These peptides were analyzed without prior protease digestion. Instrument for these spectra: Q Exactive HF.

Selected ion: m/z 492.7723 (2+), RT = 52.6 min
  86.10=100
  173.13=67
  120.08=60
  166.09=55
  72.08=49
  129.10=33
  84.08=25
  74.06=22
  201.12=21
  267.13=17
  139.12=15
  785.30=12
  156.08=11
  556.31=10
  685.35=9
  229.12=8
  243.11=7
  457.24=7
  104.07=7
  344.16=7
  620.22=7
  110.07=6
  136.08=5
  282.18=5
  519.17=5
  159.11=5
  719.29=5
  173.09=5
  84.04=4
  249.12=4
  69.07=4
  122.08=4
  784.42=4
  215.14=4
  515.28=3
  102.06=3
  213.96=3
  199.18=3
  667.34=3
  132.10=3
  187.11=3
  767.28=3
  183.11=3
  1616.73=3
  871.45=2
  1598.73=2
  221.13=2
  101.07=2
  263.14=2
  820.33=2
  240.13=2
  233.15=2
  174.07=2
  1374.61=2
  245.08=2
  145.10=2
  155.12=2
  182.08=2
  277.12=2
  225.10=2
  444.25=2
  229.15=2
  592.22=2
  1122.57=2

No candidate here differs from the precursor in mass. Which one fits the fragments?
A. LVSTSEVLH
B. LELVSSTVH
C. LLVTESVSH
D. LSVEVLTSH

Candidate D, LSVEVLTSH.

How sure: 99%
What each peak is:
| m/z | ion |
|---|---|
| 72.08 | immonium V |
| 74.06 | immonium T |
| 84.04 | immonium E-18 |
| 86.10 | immonium L/I |
| 102.06 | immonium E |
| 110.07 | immonium H |
| 156.08 | y_1 |
| 159.11 | internal SV-28 |
| 173.13 | a_2 |
| 183.11 | b_2-18 |
| 187.11 | internal SV |
| 201.12 | b_2 |
| 215.14 | internal LT |
| 225.10 | y_2-18 |
| 229.12 | internal VE |
| 243.11 | y_2 |
| 282.18 | b_3-18 |
| 344.16 | y_3 |
| 457.24 | y_4 |
| 556.31 | y_5 |
| 667.34 | y_6-18 |
| 685.35 | y_6 |
| 784.42 | y_7 |
| 871.45 | y_8 |